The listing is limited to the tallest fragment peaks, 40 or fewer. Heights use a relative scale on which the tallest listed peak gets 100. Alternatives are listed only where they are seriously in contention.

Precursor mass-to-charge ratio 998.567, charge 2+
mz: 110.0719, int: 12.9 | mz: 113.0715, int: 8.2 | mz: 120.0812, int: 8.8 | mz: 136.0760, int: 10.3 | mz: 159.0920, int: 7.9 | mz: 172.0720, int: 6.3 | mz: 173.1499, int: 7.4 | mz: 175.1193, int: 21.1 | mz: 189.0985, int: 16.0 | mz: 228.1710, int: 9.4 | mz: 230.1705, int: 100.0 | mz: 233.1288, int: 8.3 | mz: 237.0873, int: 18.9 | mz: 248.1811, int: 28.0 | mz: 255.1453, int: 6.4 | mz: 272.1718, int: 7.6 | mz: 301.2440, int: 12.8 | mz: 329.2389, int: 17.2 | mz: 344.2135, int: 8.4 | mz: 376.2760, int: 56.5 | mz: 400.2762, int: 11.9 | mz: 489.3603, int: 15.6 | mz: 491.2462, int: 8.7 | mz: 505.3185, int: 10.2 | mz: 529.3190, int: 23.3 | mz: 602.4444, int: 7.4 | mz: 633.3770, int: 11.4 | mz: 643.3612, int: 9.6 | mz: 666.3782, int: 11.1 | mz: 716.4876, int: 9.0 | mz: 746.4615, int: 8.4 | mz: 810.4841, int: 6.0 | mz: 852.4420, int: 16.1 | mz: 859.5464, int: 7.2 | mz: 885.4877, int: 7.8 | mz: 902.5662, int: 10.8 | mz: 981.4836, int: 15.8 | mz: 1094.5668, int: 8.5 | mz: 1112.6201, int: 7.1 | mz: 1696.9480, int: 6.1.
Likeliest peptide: (+229.16)-VAEHADEIWNLLK(+229.16)
Probability: 0.99
Modified residues: a TMT 6/10/11-plex tag on the N-terminus and a TMT 6/10/11-plex tag on K13
Intensity explained: 59%
Protein's organism: Synechococcus elongatus
Measured neutral mass: 1995.119 Da
Order not shown by the fragments: A5-D6
Matched peaks:
mz: 110.0719, int: 12.9 "H immonium" | mz: 113.0715, int: 8.2 "?" | mz: 120.0812, int: 8.8 "?" | mz: 136.0760, int: 10.3 "?" | mz: 159.0920, int: 7.9 "W immonium" | mz: 172.0720, int: 6.3 "?" | mz: 173.1499, int: 7.4 "?" | mz: 175.1193, int: 21.1 "?" | mz: 189.0985, int: 16.0 "?" | mz: 228.1710, int: 9.4 "?" | mz: 230.1705, int: 100.0 "whole tag" | mz: 233.1288, int: 8.3 "?" | mz: 237.0873, int: 18.9 "?" | mz: 248.1811, int: 28.0 "?" | mz: 255.1453, int: 6.4 "?" | mz: 272.1718, int: 7.6 "?" | mz: 301.2440, int: 12.8 "a1" | mz: 329.2389, int: 17.2 "b1" | mz: 344.2135, int: 8.4 "?" | mz: 376.2760, int: 56.5 "y1" | mz: 400.2762, int: 11.9 "b2" | mz: 489.3603, int: 15.6 "y2" | mz: 491.2462, int: 8.7 "b7^2" | mz: 505.3185, int: 10.2 "?" | mz: 529.3190, int: 23.3 "b3" | mz: 602.4444, int: 7.4 "y3" | mz: 633.3770, int: 11.4 "?" | mz: 643.3612, int: 9.6 "?" | mz: 666.3782, int: 11.1 "b4" | mz: 716.4876, int: 9.0 "y4" | mz: 746.4615, int: 8.4 "?" | mz: 810.4841, int: 6.0 "?" | mz: 852.4420, int: 16.1 "b6" | mz: 859.5464, int: 7.2 "?" | mz: 885.4877, int: 7.8 "?" | mz: 902.5662, int: 10.8 "y5" | mz: 981.4836, int: 15.8 "b7" | mz: 1094.5668, int: 8.5 "b8" | mz: 1112.6201, int: 7.1 "?" | mz: 1696.9480, int: 6.1 "?".

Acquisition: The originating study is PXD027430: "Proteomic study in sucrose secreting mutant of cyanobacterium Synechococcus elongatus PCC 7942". Sampled organism(s): Synechococcus elongatus PCC 7942 = FACHB-805. Experimental condition: strain: PCC 7942. enzyme=trypsin. MS/MS acquired on Q Exactive HF.